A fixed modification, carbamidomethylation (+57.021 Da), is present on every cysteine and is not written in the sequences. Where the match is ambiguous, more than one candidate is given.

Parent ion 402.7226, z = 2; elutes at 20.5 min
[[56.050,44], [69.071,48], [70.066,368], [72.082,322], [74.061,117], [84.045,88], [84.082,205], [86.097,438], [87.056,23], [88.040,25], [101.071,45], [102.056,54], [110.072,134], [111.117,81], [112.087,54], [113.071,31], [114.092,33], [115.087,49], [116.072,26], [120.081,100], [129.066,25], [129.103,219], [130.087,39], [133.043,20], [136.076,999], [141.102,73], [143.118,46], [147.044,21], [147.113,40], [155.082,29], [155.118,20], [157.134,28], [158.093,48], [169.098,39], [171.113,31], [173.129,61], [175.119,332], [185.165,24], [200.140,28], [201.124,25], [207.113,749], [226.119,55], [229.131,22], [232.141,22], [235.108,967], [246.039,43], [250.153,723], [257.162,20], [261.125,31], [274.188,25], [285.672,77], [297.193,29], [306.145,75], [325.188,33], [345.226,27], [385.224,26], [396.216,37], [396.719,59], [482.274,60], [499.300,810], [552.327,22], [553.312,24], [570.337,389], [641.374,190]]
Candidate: YAAPGAVR 99%
PTMs: none
Formula: C36H57N11O10
Monoisotopic mass: 803.4290 Da
Precursor error: +2.1 ppm
Intensity explained: 74%
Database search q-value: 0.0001
Fragment assignments: 175.12 is y(1), 274.19 is y(2), 345.23 is y(3), 499.30 is y(5), 250.15 is y(5)^2, 570.34 is y(6), 285.67 is y(6)^2, 641.37 is y(7), 235.11 is b(2), 306.15 is b(3), 158.09 is y(1)-NH3, 257.16 is y(2)-NH3, 385.22 is y(4)-NH3, 482.27 is y(5)-NH3, 553.31 is y(6)-NH3, 207.11 is a(2), 101.07 is GA-CO internal, 129.07 is GA internal, 141.10 is AP-CO internal, 143.12 is AV-CO internal, 155.08 is PG internal, 169.10 is AP internal, 171.11 is AV internal, 226.12 is APG internal, 325.19 is PGAV internal, 70.07 is P immonium, 72.08 is V immonium, 112.09 is R-NH3 immonium, 136.08 is Y immonium

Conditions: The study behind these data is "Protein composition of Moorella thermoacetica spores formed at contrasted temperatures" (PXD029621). Source organism: Moorella thermoacetica ATCC 39073. The sample: strain: ATCC 39073; material: spores; treatment: sporulation at 55 °C; medium: meat liver agar; extract: total spore protein extract. Proteins were subjected to digestion with trypsin. MS2 spectra: HCD, acquired on Exactive Plus.